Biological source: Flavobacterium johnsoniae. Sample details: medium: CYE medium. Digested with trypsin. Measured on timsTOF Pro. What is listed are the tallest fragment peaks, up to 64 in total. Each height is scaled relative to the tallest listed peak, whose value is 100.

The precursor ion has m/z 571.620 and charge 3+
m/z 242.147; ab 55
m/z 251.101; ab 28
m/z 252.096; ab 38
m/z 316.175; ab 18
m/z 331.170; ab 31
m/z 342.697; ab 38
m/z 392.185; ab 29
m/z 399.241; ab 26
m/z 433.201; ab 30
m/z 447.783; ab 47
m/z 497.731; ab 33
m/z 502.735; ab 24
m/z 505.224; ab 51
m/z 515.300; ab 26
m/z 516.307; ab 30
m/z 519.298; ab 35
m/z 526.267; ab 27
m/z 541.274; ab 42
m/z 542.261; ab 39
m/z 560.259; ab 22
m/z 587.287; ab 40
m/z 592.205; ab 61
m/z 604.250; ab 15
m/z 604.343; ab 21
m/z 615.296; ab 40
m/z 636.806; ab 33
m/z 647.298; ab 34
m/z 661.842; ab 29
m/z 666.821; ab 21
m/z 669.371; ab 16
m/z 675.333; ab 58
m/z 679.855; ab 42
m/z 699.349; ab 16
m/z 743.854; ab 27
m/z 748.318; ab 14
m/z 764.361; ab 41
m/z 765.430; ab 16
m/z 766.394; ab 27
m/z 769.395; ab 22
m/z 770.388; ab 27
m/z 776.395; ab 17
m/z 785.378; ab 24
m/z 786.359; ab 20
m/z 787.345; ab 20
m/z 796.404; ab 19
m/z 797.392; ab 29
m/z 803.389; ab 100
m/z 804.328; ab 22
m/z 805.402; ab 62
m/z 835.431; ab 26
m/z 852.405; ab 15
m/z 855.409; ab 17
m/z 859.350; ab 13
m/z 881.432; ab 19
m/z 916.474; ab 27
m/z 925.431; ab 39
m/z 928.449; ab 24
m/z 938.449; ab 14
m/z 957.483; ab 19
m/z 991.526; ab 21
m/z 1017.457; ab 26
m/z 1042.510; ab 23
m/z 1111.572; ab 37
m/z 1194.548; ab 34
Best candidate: NIYKDYIQEIEER
How sure: firm, 99%
Modified residues: none; Formula: C76H117N19O26; Intensity explained: 20%; Bond coverage: 6 of 12; Stretches of unproven order: N1-Y3, D5-Y6, E9-I10, E11-R13
Ion assignments:
m/z 242.147; ab 55; ion ?
m/z 251.101; ab 28; ion ?
m/z 252.096; ab 38; ion ?
m/z 316.175; ab 18; ion ?
m/z 331.170; ab 31; ion ?
m/z 342.697; ab 38; ion ?
m/z 392.185; ab 29; ion ?
m/z 399.241; ab 26; ion ?
m/z 433.201; ab 30; ion y3
m/z 447.783; ab 47; ion ?
m/z 497.731; ab 33; ion ?
m/z 502.735; ab 24; ion ?
m/z 505.224; ab 51; ion ?
m/z 515.300; ab 26; ion ?
m/z 516.307; ab 30; ion ?
m/z 519.298; ab 35; ion b4
m/z 526.267; ab 27; ion ?
m/z 541.274; ab 42; ion ?
m/z 542.261; ab 39; ion ?
m/z 560.259; ab 22; ion ?
m/z 587.287; ab 40; ion ?
m/z 592.205; ab 61; ion ?
m/z 604.250; ab 15; ion ?
m/z 604.343; ab 21; ion ?
m/z 615.296; ab 40; ion ?
m/z 636.806; ab 33; ion ?
m/z 647.298; ab 34; ion ?
m/z 661.842; ab 29; ion y10++
m/z 666.821; ab 21; ion ?
m/z 669.371; ab 16; ion ?
m/z 675.333; ab 58; ion y5
m/z 679.855; ab 42; ion ?
m/z 699.349; ab 16; ion ?
m/z 743.854; ab 27; ion ?
m/z 748.318; ab 14; ion ?
m/z 764.361; ab 41; ion ?
m/z 765.430; ab 16; ion ?
m/z 766.394; ab 27; ion ?
m/z 769.395; ab 22; ion ?
m/z 770.388; ab 27; ion ?
m/z 776.395; ab 17; ion ?
m/z 785.378; ab 24; ion y6-H2O
m/z 786.359; ab 20; ion y6-NH3
m/z 787.345; ab 20; ion ?
m/z 796.404; ab 19; ion ?
m/z 797.392; ab 29; ion b6
m/z 803.389; ab 100; ion y6
m/z 804.328; ab 22; ion ?
m/z 805.402; ab 62; ion ?
m/z 835.431; ab 26; ion ?
m/z 852.405; ab 15; ion ?
m/z 855.409; ab 17; ion ?
m/z 859.350; ab 13; ion ?
m/z 881.432; ab 19; ion ?
m/z 916.474; ab 27; ion y7
m/z 925.431; ab 39; ion ?
m/z 928.449; ab 24; ion ?
m/z 938.449; ab 14; ion ?
m/z 957.483; ab 19; ion ?
m/z 991.526; ab 21; ion ?
m/z 1017.457; ab 26; ion ?
m/z 1042.510; ab 23; ion ?
m/z 1111.572; ab 37; ion ?
m/z 1194.548; ab 34; ion y9